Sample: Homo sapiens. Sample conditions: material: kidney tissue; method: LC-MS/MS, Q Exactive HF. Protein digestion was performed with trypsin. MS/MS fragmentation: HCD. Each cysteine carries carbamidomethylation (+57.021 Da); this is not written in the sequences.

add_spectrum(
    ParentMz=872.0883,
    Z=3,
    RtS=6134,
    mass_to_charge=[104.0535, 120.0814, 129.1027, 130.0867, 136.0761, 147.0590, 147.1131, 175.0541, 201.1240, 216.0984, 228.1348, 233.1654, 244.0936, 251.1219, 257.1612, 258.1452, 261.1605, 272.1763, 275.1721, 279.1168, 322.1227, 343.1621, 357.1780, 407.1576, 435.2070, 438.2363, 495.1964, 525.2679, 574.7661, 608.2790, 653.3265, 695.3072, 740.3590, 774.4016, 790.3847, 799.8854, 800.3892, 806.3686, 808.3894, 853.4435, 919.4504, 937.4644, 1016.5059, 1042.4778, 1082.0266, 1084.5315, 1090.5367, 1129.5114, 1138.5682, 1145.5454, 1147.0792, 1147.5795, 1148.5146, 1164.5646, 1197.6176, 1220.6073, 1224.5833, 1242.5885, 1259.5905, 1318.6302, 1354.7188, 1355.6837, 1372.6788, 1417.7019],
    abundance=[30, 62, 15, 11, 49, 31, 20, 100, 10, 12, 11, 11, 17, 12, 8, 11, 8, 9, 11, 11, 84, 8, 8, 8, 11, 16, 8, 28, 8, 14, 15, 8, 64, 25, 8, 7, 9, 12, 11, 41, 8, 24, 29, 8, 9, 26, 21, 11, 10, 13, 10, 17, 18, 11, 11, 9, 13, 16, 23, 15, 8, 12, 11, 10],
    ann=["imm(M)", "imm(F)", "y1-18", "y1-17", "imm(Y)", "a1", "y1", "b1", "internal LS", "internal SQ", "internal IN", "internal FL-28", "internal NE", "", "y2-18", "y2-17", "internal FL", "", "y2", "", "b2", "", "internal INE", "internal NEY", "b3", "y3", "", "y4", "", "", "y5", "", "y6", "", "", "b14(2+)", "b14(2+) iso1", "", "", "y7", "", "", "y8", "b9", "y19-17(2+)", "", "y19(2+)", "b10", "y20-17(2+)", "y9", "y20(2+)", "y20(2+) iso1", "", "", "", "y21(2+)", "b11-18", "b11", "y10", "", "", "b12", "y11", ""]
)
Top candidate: (+43.01)-MFLGDNAHLSIINEYLSQSYQK
Posterior probability: 99%
Mods: carbamylation on the N-terminus; Precursor mass error: -3.9 ppm; Explained intensity: 78%; Bonds covered: 16 of 21; Protein: Ras GTPase-activating-like protein IQGAP1 (IQGAP1, P46940); Protein positions: 1240-1261; Protein's organism: Homo sapiens; Order taken from the database: G4-L9
Probable co-eluting peptide: EREEYVLNDIGVIFYGEVNDIK, charge 3, m/z 872.11; its peaks: 774.4016 (y7), 806.3686 (b6), 919.4504 (b7), 937.4644 (y8), 1084.5315 (y9), 1197.6176 (y10), 1318.6302 (b11), 1417.7019 (b12)